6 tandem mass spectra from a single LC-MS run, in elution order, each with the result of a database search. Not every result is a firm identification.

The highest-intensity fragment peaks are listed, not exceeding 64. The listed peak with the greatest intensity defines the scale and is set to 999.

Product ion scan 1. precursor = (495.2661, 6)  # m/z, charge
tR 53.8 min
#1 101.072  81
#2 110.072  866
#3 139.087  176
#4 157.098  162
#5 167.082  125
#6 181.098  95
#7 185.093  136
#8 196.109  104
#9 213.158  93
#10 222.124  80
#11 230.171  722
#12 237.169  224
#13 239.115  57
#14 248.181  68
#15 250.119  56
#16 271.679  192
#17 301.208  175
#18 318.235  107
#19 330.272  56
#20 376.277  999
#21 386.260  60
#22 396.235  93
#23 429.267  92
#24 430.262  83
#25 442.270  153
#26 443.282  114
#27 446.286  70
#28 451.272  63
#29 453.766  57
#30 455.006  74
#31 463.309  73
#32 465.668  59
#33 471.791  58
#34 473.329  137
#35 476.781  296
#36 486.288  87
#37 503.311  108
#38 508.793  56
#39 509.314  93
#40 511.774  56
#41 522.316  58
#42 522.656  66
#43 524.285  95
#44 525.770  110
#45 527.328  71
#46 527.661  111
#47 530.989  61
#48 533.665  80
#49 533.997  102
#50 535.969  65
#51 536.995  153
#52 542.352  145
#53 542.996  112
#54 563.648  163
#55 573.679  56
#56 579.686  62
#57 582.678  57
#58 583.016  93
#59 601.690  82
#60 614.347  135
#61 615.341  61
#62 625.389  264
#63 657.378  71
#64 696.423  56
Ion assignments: y1 = 376.28 | y2 = 473.33 | y2^2 = 237.17 | b1 = 301.21 | b2 = 429.27 | b3 = 486.29 | b4 = 614.35 | b6^2 = 442.27 | b7^2 = 525.77 | b10^3 = 535.97 | b12^3 = 615.34 | y3-H3PO4 = 542.35 | y3-H3PO4^2 = 271.68 | b7-H3PO4^2 = 476.78 | PS-CO internal = 157.10 | PS-H2O internal = 167.08 | PS internal = 185.09 | TH internal = 239.12 | Imm-Q = 101.07 | Imm-H = 110.07 | whole tag = 230.17
Possible identities:
- (tmt)-AQGQIRS(ph)PTK(tmt)THTPSPTS(ph)PK(tmt): 75%
- (tmt)-AQGQIRSPTK(tmt)THT(ph)PSPTS(ph)PK(tmt): 5%
- (tmt)-AQGQIRSPTK(tmt)THTPS(ph)PTS(ph)PK(tmt): 5%
- (tmt)-AQGQIRS(ph)PTK(tmt)THT(ph)PSPTSPK(tmt): 5%
Localization is not certain.

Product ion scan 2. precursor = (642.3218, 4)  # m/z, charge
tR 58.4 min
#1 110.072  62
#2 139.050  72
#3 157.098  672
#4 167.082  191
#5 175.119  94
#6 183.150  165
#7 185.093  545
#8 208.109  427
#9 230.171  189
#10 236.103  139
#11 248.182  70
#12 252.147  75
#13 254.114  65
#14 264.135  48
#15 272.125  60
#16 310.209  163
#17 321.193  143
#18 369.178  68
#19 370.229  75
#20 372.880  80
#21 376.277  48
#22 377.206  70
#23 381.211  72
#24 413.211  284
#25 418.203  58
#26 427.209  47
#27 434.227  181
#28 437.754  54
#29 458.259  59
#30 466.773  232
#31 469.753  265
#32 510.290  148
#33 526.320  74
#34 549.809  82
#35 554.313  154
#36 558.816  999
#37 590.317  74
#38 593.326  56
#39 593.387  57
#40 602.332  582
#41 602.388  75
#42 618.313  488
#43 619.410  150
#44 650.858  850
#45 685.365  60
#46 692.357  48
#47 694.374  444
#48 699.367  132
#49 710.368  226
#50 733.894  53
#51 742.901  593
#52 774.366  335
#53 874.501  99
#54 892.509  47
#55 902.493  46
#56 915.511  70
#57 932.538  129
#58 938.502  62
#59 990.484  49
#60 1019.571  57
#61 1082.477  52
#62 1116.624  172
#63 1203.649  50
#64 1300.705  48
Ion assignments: y1 = 175.12 | y3 = 619.41 | y3^2 = 310.21 | y6 = 932.54 | y6^2 = 466.77 | y7 = 1019.57 | y7^2 = 510.29 | y8 = 1116.62 | y8^2 = 558.82 | y8^3 = 372.88 | y9 = 1203.65 | y9^2 = 602.33 | y10 = 1300.71 | y10^2 = 650.86 | y11^2 = 694.37 | y12^2 = 742.90 | b1 = 377.21 | b2 = 434.23 | b4 = 618.31 | b8 = 1082.48 | y3-NH3 = 602.39 | y6-NH3 = 915.51 | y6-NH3^2 = 458.26 | y8-H2O^2 = 549.81 | y9-H2O^2 = 593.33 | y11-H2O^2 = 685.37 | y12-H2O^2 = 733.89 | b2-CH4SO = 370.23 | b4-CH4SO = 554.31 | b6-H3PO4 = 774.37 | a4 = 590.32 | PS-CO internal = 157.10 | PS-H2O internal = 167.08 | PS internal = 185.09 | PSS-H2O internal = 254.11 | PSS internal = 272.13 | PSPS internal = 369.18 | whole tag = 230.17
Possible identities:
- (tmt)-M(ox)GPSSS(ph)PIPSPSPSPTDSK(tmt)R: 85%
- (tmt)-M(ox)GPSS(ph)SPIPSPSPSPTDSK(tmt)R: 10%
Localization is not certain.
Share of listed intensity explained: 75%

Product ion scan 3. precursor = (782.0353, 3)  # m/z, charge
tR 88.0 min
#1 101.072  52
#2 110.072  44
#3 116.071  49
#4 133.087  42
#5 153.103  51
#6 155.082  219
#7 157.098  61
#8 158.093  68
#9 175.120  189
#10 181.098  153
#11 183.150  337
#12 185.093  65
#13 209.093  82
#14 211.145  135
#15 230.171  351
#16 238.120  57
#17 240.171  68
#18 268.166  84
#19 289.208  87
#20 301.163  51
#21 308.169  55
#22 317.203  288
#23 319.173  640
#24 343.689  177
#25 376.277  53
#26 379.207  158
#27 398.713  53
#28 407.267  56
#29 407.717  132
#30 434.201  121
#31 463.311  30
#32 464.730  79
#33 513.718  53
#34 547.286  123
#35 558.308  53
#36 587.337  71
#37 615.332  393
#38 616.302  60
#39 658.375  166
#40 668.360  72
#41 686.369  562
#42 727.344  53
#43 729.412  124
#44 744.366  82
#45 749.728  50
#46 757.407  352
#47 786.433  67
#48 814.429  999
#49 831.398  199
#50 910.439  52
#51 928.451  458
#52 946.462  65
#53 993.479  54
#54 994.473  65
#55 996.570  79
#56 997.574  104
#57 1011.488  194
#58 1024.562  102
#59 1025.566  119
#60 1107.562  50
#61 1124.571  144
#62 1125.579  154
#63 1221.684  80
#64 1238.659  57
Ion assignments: y1 = 175.12 | y3 = 319.17 | y4 = 434.20 | y5 = 547.29 | y9^2 = 513.72 | b1 = 317.20 | b4 = 558.31 | b5 = 615.33 | b6 = 686.37 | b7 = 757.41 | b8 = 814.43 | b10 = 1024.56 | y1-NH3 = 158.09 | y3-H2O = 301.16 | y4-NH3^2 = 209.09 | y6-H3PO4 = 616.30 | y7-H3PO4 = 744.37 | y8-H3PO4 = 831.40 | y9-H3PO4 = 928.45 | y9-H3PO4^2 = 464.73 | b6-H2O = 668.36 | a1 = 289.21 | a5 = 587.34 | a6 = 658.38 | a7 = 729.41 | a8 = 786.43 | a10 = 996.57 | GP internal = 155.08 | PS-CO internal = 157.10 | PL-CO internal = 183.15 | PS internal = 185.09 | PL internal = 211.15 | GPL internal = 268.17 | Imm-Q = 101.07 | whole tag = 230.17 | b10 M+1 = 1025.57
Possible identities:
- (tmt)-SPSGGAAGPLLT(ph)PSQS(ph)LDGSR: 95%
Share of listed intensity explained: 75%

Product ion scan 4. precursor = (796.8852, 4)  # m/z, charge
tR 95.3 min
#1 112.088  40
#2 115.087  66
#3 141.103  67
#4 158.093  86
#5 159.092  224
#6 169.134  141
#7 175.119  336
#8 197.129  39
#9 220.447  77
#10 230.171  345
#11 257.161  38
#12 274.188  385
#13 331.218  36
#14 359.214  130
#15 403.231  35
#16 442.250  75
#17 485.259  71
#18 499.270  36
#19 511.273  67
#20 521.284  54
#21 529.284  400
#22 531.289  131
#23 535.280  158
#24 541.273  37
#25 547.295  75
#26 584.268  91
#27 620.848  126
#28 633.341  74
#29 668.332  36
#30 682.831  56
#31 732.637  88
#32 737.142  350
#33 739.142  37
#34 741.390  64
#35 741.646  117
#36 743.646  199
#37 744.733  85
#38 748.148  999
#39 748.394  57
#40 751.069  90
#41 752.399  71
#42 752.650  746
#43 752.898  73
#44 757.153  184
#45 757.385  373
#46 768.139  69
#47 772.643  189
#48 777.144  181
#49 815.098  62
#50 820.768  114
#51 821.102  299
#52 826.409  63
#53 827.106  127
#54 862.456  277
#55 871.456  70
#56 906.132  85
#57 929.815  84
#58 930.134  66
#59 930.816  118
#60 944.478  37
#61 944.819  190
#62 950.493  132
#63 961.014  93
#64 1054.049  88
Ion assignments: y1 = 175.12 | y2 = 274.19 | y3 = 403.23 | y4 = 531.29 | y6 = 757.39 | b1 = 359.21 | b8^2 = 584.27 | y1-NH3 = 158.09 | y2-NH3 = 257.16 | y7-H3PO4 = 826.41 | y9-H3PO4^2 = 620.85 | y13-H3PO4^2 = 862.46 | b2-H3PO4 = 442.25 | b3-H3PO4 = 529.28 | b8-H3PO4^2 = 535.28 | b10-H3PO4^2 = 633.34 | a1 = 331.22 | PTRGE internal = 541.27 | Imm-R-NH3 = 112.09 | Imm-W = 159.09 | whole tag = 230.17
Possible identities:
- (tmt)-ET(ph)SPTRGEPVPAWEGK(tmt)S(ph)PEQEVR: 45%
- (tmt)-ETS(ph)PTRGEPVPAWEGK(tmt)S(ph)PEQEVR: 25%
- (tmt)-ETSPT(ph)RGEPVPAWEGK(tmt)S(ph)PEQEVR: 25%
Localization is not certain.

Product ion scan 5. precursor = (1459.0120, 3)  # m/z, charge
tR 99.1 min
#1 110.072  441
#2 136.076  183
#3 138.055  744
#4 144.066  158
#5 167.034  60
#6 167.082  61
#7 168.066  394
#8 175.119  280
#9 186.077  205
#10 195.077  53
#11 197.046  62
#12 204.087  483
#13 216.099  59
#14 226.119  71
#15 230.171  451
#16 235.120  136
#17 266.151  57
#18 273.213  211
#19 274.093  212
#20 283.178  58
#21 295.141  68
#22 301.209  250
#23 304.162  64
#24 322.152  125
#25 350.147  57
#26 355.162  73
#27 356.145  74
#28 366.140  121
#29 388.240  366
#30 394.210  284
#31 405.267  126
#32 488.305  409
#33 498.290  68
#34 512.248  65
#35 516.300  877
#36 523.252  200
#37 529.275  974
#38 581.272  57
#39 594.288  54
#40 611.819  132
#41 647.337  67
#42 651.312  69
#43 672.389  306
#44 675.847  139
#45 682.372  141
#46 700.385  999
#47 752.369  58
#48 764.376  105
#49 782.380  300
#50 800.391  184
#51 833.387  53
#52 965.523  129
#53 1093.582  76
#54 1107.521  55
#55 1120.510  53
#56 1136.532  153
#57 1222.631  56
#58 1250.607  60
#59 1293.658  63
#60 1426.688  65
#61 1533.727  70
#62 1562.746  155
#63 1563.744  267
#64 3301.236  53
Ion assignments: y1 = 175.12 | y2 = 304.16 | y4 = 529.28 | b1 = 301.21 | b2 = 388.24 | b3 = 516.30 | b5 = 700.39 | b8 = 965.52 | b9 = 1093.58 | b10 = 1222.63 | b11 = 1293.66 | y4-NH3 = 512.25 | y7-H3PO4 = 782.38 | y11-H3PO4 = 1250.61 | y14-H3PO4 = 1563.74 | b3-H2O = 498.29 | b5-H2O = 682.37 | a1 = 273.21 | a3 = 488.31 | a5 = 672.39 | SQ internal = 216.10 | QP internal = 226.12 | HP internal = 235.12 | PPA internal = 266.15 | HPS internal = 322.15 | PDH internal = 350.15 | PQE internal = 355.16 | PEE internal = 356.15 | PPAQ internal = 394.21 | PPAQE internal = 523.25 | PPAQEA internal = 594.29 | Imm-H = 110.07 | Imm-Y = 136.08 | whole tag = 230.17
Possible identities:
- (tmt)-ASQPSPPAQEAGYSTLAQSYTPDHPSELPEEPSS(ph)PQER: 75%
- (tmt)-ASQPSPPAQEAGYSTLAQSYTPDHPSELPEEPS(ph)SPQER: 15%
Localization is not certain.

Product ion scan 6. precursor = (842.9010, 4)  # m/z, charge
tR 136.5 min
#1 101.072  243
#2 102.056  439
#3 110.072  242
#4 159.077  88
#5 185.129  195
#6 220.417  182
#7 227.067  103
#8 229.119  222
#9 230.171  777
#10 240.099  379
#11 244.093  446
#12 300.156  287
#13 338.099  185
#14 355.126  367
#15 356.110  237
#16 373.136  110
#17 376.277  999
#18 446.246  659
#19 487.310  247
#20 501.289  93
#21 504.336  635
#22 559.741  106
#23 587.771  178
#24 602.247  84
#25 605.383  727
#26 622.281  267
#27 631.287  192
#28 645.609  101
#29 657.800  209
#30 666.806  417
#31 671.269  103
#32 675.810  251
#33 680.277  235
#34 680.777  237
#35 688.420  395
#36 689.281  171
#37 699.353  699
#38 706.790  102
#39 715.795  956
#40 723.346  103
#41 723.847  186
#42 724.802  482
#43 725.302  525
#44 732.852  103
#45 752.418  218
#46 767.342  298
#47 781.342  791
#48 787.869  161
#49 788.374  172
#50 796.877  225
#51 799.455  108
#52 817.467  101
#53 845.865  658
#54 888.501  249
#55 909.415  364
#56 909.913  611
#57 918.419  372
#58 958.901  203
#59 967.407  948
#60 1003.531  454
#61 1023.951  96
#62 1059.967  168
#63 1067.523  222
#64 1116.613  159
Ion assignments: y1 = 376.28 | y2 = 504.34 | y3 = 605.38 | y4 = 752.42 | y7 = 1067.52 | b2 = 446.25 | b9^2 = 602.25 | b11^2 = 689.28 | b12^2 = 724.80 | b13^2 = 781.34 | b14^2 = 845.87 | b16^2 = 967.41 | b17^2 = 1023.95 | y2-NH3 = 487.31 | y4-CH4SO = 688.42 | y5-CH4SO = 817.47 | y6-CH4SO = 888.50 | y7-CH4SO = 1003.53 | y8-CH4SO = 1116.61 | b5-H3PO4 = 699.35 | b11-H2O^2 = 680.28 | b12-H3PO4^2 = 675.81 | b12-H2O^2 = 715.80 | b14-H3PO4^2 = 796.88 | b16-H3PO4^2 = 918.42 | b16-NH3^2 = 958.90 | SA internal = 159.08 | AI internal = 185.13 | DL internal = 229.12 | QD internal = 244.09 | DLA internal = 300.16 | EQD-H2O internal = 355.13 | EQD internal = 373.14 | Imm-Q = 101.07 | Imm-E = 102.06 | Imm-H = 110.07 | whole tag = 230.17 | b11-H2O^2 M+1 = 680.78 | b12^2 M+1 = 725.30
Possible identities:
- (tmt)-SEPSS(ph)PDHGSSAIEQDLAALDAEM(ox)TQK(tmt): 65%
- (tmt)-SEPS(ph)SPDHGSSAIEQDLAALDAEM(ox)TQK(tmt): 35%
Localization is not certain.

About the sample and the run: Taxon: Mus musculus. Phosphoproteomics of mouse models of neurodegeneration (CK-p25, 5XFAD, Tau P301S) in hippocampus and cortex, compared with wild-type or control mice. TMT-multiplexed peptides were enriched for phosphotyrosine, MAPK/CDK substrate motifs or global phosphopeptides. The sample: method: TMT labelled, phosphopeptide enrichment, LC-MS/MS. Proteins were cut into peptides with trypsin. Fragment ions were generated by HCD.